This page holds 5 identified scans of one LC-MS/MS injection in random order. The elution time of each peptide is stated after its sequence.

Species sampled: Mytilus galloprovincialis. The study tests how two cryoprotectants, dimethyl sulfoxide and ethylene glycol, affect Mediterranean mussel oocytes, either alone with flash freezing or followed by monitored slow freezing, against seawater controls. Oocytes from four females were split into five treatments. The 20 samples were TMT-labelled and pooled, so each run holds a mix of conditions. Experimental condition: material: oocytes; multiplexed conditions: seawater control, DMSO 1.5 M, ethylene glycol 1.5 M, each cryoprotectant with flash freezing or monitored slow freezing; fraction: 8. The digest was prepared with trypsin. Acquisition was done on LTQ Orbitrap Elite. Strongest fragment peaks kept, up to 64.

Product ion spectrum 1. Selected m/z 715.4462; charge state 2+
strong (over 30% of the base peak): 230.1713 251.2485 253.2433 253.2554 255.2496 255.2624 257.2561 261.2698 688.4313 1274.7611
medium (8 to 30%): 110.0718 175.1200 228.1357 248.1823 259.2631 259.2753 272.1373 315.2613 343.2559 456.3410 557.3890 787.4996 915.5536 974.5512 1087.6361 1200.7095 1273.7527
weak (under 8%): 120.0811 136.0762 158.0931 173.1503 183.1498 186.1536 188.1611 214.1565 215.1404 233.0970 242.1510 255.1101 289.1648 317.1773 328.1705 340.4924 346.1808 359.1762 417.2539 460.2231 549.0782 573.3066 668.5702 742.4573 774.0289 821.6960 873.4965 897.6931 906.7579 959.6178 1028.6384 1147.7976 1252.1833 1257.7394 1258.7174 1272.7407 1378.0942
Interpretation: [TMT6plex]-IITMVQLINR
Certainty: confident
Assignments: intact tag at 230.17 | b4 at 688.43 | a1 at 315.26 | y9 at 1087.64 | b1 at 343.26 | y1 at 175.12 | b5 at 787.50 | b3 at 557.39 | b6 at 915.55 | y8 at 974.55 | b2 at 456.34 | y2-NH3 at 272.14 | y7 at 873.50 | internal TMVQ at 460.22 | internal ITM-H2O at 328.17 | internal ITM at 346.18 | b7 at 1028.64 | y6 at 742.46 | internal MVQ at 359.18 | y2 at 289.16 | y1-NH3 at 158.09
Retention time: 159.6 min

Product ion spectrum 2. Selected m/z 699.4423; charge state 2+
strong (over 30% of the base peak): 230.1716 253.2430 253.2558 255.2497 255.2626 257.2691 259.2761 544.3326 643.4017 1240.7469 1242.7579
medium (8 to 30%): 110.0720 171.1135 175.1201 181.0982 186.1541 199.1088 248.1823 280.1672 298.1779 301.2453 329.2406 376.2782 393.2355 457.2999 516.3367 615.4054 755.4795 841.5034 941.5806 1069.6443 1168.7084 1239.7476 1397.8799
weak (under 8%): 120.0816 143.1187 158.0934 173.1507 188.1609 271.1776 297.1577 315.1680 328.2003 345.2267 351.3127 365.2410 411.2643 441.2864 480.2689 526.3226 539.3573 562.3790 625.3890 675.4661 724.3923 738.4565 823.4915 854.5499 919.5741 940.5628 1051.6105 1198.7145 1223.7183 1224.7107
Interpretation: [TMT6plex]-VQSVPTVLGIR
Certainty: confident
Assignments: intact tag at 230.17 | b4 at 643.40 | b3 at 544.33 | a1 at 301.25 | y1 at 175.12 | y7 at 755.48 | b1 at 329.24 | b2 at 457.30 | y10 at 1069.64 | a4 at 615.41 | b6 at 841.50 | y9 at 941.58 | internal VPT at 298.18 | prec at 1397.88 | internal VPT-H2O at 280.17 | a3 at 516.34 | y1-NH3 at 158.09 | y8 at 854.55 | b6-H2O at 823.49 | y3 at 345.23 | internal QSV-H2O at 297.16 | y7-NH3 at 738.46 | y3-NH3 at 328.20 | b3-H2O at 526.32 | internal PTVL at 411.26 | b4-H2O at 625.39 | internal QSV at 315.17 | y4-NH3 at 441.29 | y2-NH3 at 271.18
Retention time: 126.9 min

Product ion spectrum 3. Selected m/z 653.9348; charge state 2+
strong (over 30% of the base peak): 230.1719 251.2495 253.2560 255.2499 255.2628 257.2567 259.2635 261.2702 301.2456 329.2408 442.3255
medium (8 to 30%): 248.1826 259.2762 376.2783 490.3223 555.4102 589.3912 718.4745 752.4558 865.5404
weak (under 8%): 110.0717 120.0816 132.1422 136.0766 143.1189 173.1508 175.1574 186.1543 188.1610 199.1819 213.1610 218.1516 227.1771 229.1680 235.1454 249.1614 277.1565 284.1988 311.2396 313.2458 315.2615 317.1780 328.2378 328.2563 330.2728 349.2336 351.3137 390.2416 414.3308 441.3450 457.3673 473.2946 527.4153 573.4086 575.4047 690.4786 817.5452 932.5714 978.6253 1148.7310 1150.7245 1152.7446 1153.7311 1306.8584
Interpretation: [TMT6plex]-VILYVNK[TMT6plex]
Certainty: confident
Assignments: intact tag at 230.17 | b1 at 329.24 | b2 at 442.33 | a1 at 301.25 | b3 at 555.41 | b4 at 718.47 | y2 at 490.32 | y4 at 752.46 | y3 at 589.39 | y1 at 376.28 | y5 at 865.54 | imm Y at 136.08 | prec at 1306.86 | y6 at 978.63 | a4 at 690.48 | a2 at 414.33 | a3 at 527.42 | b5 at 817.55 | y2-NH3 at 473.29 | internal ILY at 390.24
Retention time: 122.5 min

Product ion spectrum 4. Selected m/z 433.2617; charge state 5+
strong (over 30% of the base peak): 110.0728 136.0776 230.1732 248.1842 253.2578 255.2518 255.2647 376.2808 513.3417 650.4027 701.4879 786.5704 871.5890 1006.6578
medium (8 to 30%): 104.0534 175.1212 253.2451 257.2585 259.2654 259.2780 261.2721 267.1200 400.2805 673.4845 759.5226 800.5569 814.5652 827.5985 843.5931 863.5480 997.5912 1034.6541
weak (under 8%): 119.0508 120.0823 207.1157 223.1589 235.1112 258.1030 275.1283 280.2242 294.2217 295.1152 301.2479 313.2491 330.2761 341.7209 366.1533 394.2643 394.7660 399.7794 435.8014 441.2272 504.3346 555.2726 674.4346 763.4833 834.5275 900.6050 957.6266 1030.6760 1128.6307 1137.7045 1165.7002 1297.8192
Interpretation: [TMT6plex]-K[TMT6plex]NIGYMYAIHHK[TMT6plex]
Certainty: probable
Assignments: b4 at 871.59 | y2 at 513.34 | imm Y at 136.08 | imm H at 110.07 | y1 at 376.28 | a3 at 786.57 | y3 at 650.40 | a5 at 1006.66 | intact tag at 230.17 | b5 at 1034.65 | a2 at 673.48 | b3 at 814.57 | y6 at 997.59 | imm M at 104.05 | internal YM-CO at 267.12 | a4 at 843.59 | y5 at 834.53 | y7 at 1128.63 | internal HH at 275.13 | internal MYA at 366.15 | y4 at 763.48 | internal YM at 295.12 | a6 at 1137.70 | b6 at 1165.70 | b1++ at 294.22 | internal YA at 235.11 | internal YA-CO at 207.12
Retention time: 85.6 min

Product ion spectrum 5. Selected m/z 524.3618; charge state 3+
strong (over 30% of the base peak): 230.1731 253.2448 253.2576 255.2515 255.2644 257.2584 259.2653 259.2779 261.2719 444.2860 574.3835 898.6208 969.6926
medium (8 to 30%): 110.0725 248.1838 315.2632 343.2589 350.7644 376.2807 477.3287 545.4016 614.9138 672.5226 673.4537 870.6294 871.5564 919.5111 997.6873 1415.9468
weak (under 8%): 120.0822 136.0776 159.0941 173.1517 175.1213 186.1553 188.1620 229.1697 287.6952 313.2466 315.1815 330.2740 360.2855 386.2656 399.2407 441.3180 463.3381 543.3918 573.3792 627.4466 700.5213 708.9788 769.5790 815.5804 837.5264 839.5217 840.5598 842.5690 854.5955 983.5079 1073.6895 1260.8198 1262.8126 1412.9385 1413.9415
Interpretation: [TMT6plex]-IK[TMT6plex]PTVPTK[TMT6plex]
Certainty: probable
Assignments: intact tag at 230.17 | y3 at 574.38 | b4 at 898.62 | a5 at 969.69 | y6 at 871.56 | y1 at 376.28 | a4 at 870.63 | a2 at 672.52 | y2 at 477.33 | b1 at 343.26 | b5 at 997.69 | a1 at 315.26 | b2++ at 350.76 | y4 at 673.45 | y7++ at 614.91 | b2 at 700.52 | a3 at 769.58 | y3++ at 287.70
Retention time: 89.9 min